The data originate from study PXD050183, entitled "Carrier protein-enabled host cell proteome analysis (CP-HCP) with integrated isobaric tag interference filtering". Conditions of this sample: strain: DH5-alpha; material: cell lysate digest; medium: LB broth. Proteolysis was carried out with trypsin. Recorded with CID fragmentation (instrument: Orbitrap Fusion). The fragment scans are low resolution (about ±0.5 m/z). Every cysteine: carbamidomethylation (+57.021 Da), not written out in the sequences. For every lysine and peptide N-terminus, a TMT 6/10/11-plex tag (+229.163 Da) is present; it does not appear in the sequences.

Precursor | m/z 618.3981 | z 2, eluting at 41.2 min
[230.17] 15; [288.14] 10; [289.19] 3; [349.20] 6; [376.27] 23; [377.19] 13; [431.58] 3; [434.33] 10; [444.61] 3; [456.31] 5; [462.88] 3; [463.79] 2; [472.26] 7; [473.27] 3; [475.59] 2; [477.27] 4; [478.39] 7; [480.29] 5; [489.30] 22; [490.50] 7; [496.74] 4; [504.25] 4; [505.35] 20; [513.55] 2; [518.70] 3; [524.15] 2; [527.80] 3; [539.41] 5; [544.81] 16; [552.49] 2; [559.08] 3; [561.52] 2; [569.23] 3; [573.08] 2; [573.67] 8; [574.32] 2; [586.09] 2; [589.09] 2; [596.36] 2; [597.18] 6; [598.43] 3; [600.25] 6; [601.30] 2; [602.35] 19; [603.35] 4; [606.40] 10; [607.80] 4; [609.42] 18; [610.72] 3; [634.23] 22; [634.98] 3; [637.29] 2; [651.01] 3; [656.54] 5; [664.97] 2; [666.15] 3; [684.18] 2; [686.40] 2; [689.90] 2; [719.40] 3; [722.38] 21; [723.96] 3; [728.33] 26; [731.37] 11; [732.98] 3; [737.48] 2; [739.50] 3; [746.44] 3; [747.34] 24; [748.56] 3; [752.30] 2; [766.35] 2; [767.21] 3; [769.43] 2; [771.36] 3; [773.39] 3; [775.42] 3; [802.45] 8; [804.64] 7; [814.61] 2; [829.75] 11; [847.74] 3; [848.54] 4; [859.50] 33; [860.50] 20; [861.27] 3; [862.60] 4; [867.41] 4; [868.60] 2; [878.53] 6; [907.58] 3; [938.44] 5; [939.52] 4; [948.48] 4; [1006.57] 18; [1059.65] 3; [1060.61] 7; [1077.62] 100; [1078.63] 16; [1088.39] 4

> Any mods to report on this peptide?
Modifications to report: none.

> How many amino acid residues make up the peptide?
Residues: 7.

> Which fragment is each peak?
- a1+, 349.20
- y1+, 376.27
- b1+, 377.19
- b2+, 434.33
- y2-NH3+, 472.26
- y2-NH3+ M+1, 473.27
- a3+, 477.27
- y2+, 489.30
- y2+ M+1, 490.50
- b3+, 505.35
- y3+, 602.35
- y3+ M+1, 603.35
- prec-H2O++, 609.42
- b4+, 634.23
- y4+, 731.37
- b5+, 747.34
- y5+, 802.45
- y6+, 859.50
- b6+, 860.50

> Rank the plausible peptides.
FGAEILK, secure

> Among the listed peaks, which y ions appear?
y1, y2, y3, y4, y5 and y6.